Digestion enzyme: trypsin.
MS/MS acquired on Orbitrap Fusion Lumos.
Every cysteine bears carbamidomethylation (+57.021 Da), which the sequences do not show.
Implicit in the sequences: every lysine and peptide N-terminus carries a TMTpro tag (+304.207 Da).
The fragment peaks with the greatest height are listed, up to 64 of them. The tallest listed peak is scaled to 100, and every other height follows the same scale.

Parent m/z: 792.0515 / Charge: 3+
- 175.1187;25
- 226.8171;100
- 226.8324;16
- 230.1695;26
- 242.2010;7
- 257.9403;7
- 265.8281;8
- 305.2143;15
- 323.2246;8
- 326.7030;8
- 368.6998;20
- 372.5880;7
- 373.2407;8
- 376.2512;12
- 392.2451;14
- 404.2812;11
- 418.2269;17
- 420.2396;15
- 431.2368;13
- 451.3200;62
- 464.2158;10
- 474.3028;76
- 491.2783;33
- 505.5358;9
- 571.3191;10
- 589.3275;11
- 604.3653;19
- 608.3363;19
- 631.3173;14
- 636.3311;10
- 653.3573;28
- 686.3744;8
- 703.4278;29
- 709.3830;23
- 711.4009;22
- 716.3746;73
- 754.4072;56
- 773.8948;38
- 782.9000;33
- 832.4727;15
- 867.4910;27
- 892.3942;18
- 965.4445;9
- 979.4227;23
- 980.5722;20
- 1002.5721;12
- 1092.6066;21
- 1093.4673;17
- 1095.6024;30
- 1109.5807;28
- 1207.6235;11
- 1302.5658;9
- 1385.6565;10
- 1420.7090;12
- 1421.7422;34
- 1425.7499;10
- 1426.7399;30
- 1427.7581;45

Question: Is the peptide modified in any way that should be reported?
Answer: No reportable modification.

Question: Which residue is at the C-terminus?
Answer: Arginine (R).

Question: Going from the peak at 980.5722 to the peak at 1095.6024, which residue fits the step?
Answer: Delta = 115.0302; match: aspartate (D) (residue mass 115.0269).

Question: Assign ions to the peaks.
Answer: y_1 = 175.1187; y_3 = 431.2368; y_5 = 631.3173; y_7 = 892.3942; y_8 = 979.4227; y_9 = 1093.4673; b_1 = 392.2451; b_3 = 653.3573; b_4 = 754.4072; b_5 = 867.4910; b_6 = 980.5722; b_7 = 1095.6024; b_3-NH3 = 636.3311; intact tag = 305.2143

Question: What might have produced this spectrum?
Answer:
* SFNTIIDWNSCTAEQQR, high, 99%

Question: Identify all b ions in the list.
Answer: b1, b3, b4, b5, b6 and b7.

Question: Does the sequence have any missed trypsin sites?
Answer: Missed cleavages: none.

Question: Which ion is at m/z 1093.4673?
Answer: mz=1093.4673; ion=y_9; description=the last 9 residues (NSCTAEQQR), charge 1+